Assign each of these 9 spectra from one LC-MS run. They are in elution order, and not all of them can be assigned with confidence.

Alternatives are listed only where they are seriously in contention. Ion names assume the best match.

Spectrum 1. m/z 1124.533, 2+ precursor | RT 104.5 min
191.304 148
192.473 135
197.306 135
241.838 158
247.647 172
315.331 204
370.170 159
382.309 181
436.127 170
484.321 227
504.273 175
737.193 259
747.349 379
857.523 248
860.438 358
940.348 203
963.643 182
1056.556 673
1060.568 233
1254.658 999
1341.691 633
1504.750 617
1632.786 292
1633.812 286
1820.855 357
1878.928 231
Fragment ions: y4 504.27; y6 +NE 747.35; y7 +I 860.44; y9 +PV 1056.56; y11 +PT 1254.66; y12 +S 1341.69; y13 +Y 1504.75; y15 +GA 1632.79; y17 +GM 1820.86; b4 370.17
Likeliest peptide: GPNTGGMGAYSPTPVINEEVEK isolated at M+1 (prob. 90%)
Chemical formula: C96H151N25O35S; Source protein: Phosphoribosylamine--glycine ligase (purD, O66949); Protein positions: 222-243; Neutral mass: 2247.051 Da (M+1 peak); Order not fixed by the main ion series: G1-T4, G6-M7, G8-A9, P12-T13, P14-V15, N17-E18, E19-K22

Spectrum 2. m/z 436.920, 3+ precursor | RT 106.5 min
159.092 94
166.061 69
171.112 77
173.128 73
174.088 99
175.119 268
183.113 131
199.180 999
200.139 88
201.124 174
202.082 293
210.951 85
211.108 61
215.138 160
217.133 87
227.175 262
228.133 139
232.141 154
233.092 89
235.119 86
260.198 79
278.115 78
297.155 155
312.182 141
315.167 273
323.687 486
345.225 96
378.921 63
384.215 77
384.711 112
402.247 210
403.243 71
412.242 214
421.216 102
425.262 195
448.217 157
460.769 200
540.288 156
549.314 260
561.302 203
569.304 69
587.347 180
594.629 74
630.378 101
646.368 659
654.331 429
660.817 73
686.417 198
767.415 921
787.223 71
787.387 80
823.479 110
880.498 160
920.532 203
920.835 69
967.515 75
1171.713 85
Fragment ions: y1 +R 175.12; y3 +IH 425.26; y4 +D 540.29; y5 +N 654.33; y6 +L 767.42; y6++ 384.22; y7 +I 880.50; b2 +LL 227.18; a2 199.18; internal LNS-H2O 297.16; internal LNS 315.17
Likeliest peptide: LLNSILNDIHR isolated at M+1 (prob. 99%)
Chemical formula: C57H98N18O17; Source protein: Uncharacterized protein aq_372 (aq_372, O66695); Protein positions: 124-134; Neutral mass: 1307.738 Da (M+1 peak); Order not fixed by the main ion series: N3-S4, I9-H10

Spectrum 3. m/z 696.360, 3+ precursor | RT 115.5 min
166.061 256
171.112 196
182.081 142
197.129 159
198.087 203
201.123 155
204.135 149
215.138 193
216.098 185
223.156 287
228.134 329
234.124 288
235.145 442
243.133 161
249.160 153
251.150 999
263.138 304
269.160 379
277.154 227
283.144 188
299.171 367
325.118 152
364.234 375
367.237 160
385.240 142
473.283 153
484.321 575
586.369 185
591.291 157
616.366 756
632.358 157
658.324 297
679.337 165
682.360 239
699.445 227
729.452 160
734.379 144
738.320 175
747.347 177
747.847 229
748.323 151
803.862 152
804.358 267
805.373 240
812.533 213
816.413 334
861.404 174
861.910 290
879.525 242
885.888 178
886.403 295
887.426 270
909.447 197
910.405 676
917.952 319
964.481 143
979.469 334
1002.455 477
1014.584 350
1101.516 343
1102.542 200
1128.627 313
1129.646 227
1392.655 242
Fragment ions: y7 887.43; y8 +D 1002.46; y9 +V 1101.52; y12 +PGH 1392.66; y13++ +T 747.35; y15++ +ID 861.40; y16++ +L 917.95; b2 +LH 251.15; b3 +L 364.23; y16-NH3++ 909.45; a2 223.16; y13++ M+1 747.85; y15++ M+1 861.91
Likeliest peptide: LHLIDTPGHVDFSYEVSR isolated at M+2 (prob. 80%); alternatively other (prob. 20%)
Neutral mass: 2086.058 Da (M+2 peak)

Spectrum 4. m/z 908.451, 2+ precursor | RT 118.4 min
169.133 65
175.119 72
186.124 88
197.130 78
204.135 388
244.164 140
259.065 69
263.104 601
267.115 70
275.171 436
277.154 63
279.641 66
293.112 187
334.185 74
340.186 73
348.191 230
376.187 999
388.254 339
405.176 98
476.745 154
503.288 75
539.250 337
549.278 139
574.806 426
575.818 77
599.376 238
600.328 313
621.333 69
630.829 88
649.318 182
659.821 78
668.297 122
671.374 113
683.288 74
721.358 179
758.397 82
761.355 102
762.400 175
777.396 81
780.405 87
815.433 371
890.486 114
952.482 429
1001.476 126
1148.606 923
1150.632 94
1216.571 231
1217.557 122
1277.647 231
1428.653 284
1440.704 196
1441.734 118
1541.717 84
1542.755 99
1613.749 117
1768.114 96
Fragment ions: y2 +GK 204.14; y3 +A 275.17; y4 +I 388.25; y5 +D 503.29; y6 +P 600.33; y7 +A 671.37; y8 +S 758.40; y9 +G 815.43; y10 +H 952.48; y10++ 476.75; y12 +PV 1148.61; y12++ 574.81; y13 +E 1277.65; y14 +Y 1440.70; y15++ +L 777.40; b2 +(+27.99)-YA 263.10; b3 +L 376.19; b4 +Y 539.25; b5 +E 668.30; b8 +PVH 1001.48; b11 +GSA 1216.57; b13 +PD 1428.65; b14 +I 1541.72; y2-H2O 186.12; a3 348.19; internal PV-CO 169.13; internal PV 197.13; internal LY 277.15; internal YE 293.11; internal PVH 334.19; internal PVHGSA 549.28
Likeliest peptide: (+27.99)-YALYEPVHGSAPDIAGK (prob. 85%); alternatively other (prob. 15%)
Chemical formula: C83H122N20O26; Source protein: 3-isopropylmalate dehydrogenase (leuB, O66607); Protein positions: 273-289; Neutral mass: 1814.887 Da; Order not fixed by the main ion series: Y1-A2, P6-V7, G16-K17

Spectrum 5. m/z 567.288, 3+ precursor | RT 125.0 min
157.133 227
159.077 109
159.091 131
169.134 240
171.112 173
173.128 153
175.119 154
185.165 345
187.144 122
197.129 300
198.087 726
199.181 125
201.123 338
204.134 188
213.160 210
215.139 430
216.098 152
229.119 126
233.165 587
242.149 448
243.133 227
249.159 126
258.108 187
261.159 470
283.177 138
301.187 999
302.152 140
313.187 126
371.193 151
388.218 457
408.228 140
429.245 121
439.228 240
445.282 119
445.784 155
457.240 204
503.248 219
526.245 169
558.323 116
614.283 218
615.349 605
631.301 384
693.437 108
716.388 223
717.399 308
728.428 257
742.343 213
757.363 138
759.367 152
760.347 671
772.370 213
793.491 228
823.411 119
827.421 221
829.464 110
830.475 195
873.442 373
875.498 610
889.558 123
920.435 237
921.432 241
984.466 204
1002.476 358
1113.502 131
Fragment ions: y2 +GK 204.13; y3 +P 301.19; y4 +S 388.22; y5 +N(+0.98) 503.25; y6 +Q 631.30; y7 +E 760.35; y8 +L 873.44; y9 +E 1002.48; b3 +GSA 216.10; b6 +LGA 457.24; b9 +LQE 827.42; y3-H2O 283.18; y4-NH3 371.19; y6-NH3 614.28; y7-H2O 742.34; y9-H2O 984.47; y10-NH3 1113.50; b3-H2O 198.09; b6-H2O 439.23; a6 429.25; internal ALG 242.15; internal ALQ 313.19
Likeliest peptide: GSALGALQELEQN(+0.98)SPGK (prob. 99%)
Chemical formula: C71H118N20O28; Source protein: Elongation factor Tu (tufA, O66429); Protein positions: 177-193; Neutral mass: 1698.842 Da; Order not fixed by the main ion series: G1-A3, L4-A6, L7-Q8, G16-K17

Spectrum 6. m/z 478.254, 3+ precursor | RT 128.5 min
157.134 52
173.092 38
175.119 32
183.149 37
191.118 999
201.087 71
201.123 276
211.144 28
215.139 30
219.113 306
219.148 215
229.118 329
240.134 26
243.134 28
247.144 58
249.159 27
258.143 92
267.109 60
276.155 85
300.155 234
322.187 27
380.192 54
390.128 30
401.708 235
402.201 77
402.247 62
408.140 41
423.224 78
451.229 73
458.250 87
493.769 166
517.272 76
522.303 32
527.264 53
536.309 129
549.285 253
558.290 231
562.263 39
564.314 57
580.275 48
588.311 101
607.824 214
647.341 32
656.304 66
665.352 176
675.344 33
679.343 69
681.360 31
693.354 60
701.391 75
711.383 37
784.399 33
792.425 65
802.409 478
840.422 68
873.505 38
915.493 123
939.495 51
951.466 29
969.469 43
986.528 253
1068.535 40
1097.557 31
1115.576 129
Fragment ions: y1 +R 175.12; y4 +GGI 402.25; y5 +D 517.27; y6 +A 588.31; y7 +I 701.39; b3 +EYD 408.14; b8 915.49; b3-H2O 390.13
Likeliest peptide: EYDIPIIADGGIR isolated at M+1 (prob. 70%); alternatively other (prob. 30%)
Neutral mass: 1431.740 Da (M+1 peak)

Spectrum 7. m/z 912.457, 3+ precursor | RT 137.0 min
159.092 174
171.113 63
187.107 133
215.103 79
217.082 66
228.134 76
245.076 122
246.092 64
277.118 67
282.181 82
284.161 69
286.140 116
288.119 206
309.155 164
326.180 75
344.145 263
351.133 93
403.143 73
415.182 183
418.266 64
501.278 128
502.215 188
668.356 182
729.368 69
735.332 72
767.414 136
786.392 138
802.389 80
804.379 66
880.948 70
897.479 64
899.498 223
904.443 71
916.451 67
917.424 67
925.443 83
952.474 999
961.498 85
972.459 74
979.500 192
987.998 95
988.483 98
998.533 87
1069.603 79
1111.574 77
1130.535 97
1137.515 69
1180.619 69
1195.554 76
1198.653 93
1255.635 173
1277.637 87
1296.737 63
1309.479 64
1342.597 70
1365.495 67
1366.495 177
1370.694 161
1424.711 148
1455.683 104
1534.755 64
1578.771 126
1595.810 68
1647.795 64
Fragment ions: y4 418.27; y9 897.48; y10 +T 998.53; y12 +SI 1198.65; y14 +N(+0.98)G 1370.69; y16 +NY 1647.80; y17++ +L 880.95; b2 +AV 171.11; b3 +D 286.14; b4 +E 415.18
Likeliest peptide: AVDEVFELALNYN(+0.98)GSITGEHGVGLTK isolated at M+1 (prob. 85%); alternatively other (prob. 15%)
Chemical formula: C121H188N30O42; Source protein: D-lactate dehydrogenase (dld1, O67645); Protein positions: 420-445; Neutral mass: 2734.349 Da (M+1 peak); Order not fixed by the main ion series: A1-V2, V5-A9, N11-Y12, N13-G14, S15-I16, G18-V22, G23-K26

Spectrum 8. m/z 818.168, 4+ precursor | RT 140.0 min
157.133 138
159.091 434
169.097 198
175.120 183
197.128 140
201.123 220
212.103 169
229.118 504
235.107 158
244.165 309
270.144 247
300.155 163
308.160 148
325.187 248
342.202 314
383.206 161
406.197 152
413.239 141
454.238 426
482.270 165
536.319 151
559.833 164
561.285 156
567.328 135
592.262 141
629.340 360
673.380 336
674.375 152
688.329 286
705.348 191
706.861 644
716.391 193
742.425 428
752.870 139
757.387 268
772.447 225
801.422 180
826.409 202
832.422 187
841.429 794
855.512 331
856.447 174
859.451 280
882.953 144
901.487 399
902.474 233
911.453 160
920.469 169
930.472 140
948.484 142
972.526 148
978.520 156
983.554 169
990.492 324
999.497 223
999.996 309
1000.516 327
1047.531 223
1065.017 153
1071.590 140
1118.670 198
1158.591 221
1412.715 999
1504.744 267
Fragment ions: y1 +R 175.12; y4 +TFI 536.32; y5 +H 673.38; y6 +V 772.45; y7 +E 901.49; y9 +AV 1071.59; y12 +PED 1412.72; y12++ 706.86; y13++ +T 757.39; y15++ +PA 841.43; y15+++ 561.29; y17++ +GT 920.47; y19++ +GT 999.50; b2 +ID 229.12; b3 +I 342.20; b4 +A 413.24; b6 +YE 705.35; b10 1158.59; y15-H2O++ 832.42; y16-H2O++ 882.95; y17-H2O++ 911.45; y19-H2O++ 990.49; y20-NH3++ 1047.53; a2 201.12; internal PA 169.10; internal PV 197.13; internal AY 235.11; internal TPA 270.14; internal DIA 300.16; internal PVW 383.21; internal PVWAI 567.33; immonium W 159.09; y19++ M+1 1000.00
Likeliest peptide: IDIAYEPVWAIGTGTPATPEDAVEVHTFIR isolated at M+1 (prob. 99%)
Chemical formula: C150H226N36O46; Source protein: Triosephosphate isomerase (tpiA, O66686); Protein positions: 160-189; Neutral mass: 3268.643 Da (M+1 peak); Order not fixed by the main ion series: I1-D2, Y5-E6, P7-A10, G12-T13, G14-T15, P16-A17, P19-D21, A22-V23, T27-I29

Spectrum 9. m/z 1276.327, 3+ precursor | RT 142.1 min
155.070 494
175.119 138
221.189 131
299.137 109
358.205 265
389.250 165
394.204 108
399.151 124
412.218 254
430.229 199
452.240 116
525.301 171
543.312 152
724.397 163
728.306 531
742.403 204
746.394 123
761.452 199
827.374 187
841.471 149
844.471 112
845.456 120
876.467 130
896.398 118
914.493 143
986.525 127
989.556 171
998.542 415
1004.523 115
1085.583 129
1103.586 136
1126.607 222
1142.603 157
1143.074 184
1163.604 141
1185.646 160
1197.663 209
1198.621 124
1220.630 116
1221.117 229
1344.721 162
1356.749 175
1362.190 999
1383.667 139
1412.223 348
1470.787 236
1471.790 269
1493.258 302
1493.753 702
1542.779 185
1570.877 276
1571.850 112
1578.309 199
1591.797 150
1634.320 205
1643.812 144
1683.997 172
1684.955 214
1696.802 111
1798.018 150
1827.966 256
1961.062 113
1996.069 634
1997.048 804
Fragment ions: y1 +R 175.12; y3 +LT 389.25; y7 761.45; y8 +D 876.47; y9 +L 989.56; y10 +H 1126.61; y11 +A 1197.66; y12 +F 1344.72; y16 1827.97; y16++ 914.49; y18 +PA 1996.07; y18++ 998.54; y22++ 1220.63; y25++ +PAD 1362.19; y27++ +YV 1493.26; y28++ +V 1542.78; y29++ +A 1578.31; b5 430.23; b6 +I 543.31; b8 +QA 742.40; b9 +V 841.47; b10 +Y 1004.52; b5-H2O 412.22; b6-H2O 525.30; b8-H2O 724.40; b10-H2O 986.53; b11-H2O 1085.58; internal PADD 399.15; y27++ M+1 1493.75
Likeliest peptide: GSITAIQAVYVPADDITDPAPWSIFAHLDATTVLTR isolated at M+1 (prob. 99%)
Chemical formula: C174H269N43O54; Source protein: ATP synthase subunit beta (atpD, O67828); Protein positions: 303-338; Neutral mass: 3825.959 Da (M+1 peak); Order not fixed by the main ion series: G1-A5, P12-D14, D15-D18, P19-A20, P21-I24, A30-V33, L34-T35

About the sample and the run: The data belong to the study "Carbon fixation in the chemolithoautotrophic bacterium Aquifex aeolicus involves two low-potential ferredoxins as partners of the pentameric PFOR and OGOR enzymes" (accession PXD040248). Sample source (organism): Aquifex aeolicus. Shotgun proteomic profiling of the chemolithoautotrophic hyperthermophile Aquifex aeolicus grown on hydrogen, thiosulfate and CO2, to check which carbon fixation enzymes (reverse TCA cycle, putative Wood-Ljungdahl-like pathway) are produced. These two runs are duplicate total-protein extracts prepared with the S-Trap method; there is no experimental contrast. Sample conditions: strain: VF5; material: cells; medium: SME mineral medium with thiosulfate under H2/CO2; time: late exponential phase; extract: total protein extract (5% SDS), S-Trap digestion. Protease used: trypsin. Precursors were fragmented using HCD; instrument: Q Exactive.